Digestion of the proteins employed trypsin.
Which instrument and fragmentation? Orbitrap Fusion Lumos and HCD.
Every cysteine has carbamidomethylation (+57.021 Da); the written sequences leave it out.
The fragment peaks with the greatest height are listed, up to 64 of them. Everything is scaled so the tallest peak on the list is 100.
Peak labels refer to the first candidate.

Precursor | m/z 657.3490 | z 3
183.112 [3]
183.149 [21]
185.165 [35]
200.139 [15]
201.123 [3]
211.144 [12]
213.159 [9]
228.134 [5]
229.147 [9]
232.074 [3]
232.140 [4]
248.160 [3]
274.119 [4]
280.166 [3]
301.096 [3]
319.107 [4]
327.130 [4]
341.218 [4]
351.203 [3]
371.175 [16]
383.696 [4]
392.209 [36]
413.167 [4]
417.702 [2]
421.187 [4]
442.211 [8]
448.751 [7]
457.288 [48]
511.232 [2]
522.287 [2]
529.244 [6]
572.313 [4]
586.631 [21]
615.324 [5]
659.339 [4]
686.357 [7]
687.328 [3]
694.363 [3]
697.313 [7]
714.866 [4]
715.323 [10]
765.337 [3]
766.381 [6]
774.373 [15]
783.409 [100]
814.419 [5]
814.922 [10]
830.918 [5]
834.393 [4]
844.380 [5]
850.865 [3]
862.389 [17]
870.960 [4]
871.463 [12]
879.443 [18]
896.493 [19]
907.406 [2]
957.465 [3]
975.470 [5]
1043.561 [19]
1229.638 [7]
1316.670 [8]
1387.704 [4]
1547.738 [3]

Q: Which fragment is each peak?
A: [(232.140, "y2"), (457.288, "y4"), (229.147, "y4++"), (572.313, "y5"), (686.357, "y6"), (783.409, "y7"), (392.209, "y7++"), (896.493, "y8"), (448.751, "y8++"), (1043.561, "y9"), (522.287, "y9++"), (1229.638, "y10"), (615.324, "y10++"), (1316.670, "y11"), (1387.704, "y12"), (694.363, "y12++"), (1547.738, "y13"), (774.373, "y13++"), (830.918, "y14++"), (879.443, "y15++"), (586.631, "y15+++"), (213.159, "b2"), (766.381, "y7-NH3"), (383.696, "y7-NH3++"), (185.165, "a2"), (183.149, "internal-IP-CO"), (211.144, "internal-IP"), (232.074, "internal-CA"), (274.119, "internal-LC"), (301.096, "internal-CAS-H2O"), (319.107, "internal-CAS"), (327.130, "internal-PND"), (371.175, "internal-PLC"), (421.187, "internal-SWF"), (442.211, "internal-PLCA"), (529.244, "internal-PLCAS"), (715.323, "internal-PLCASW")]

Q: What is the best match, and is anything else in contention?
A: VIPLCASWFLPNDPKGR
P(correct): 99%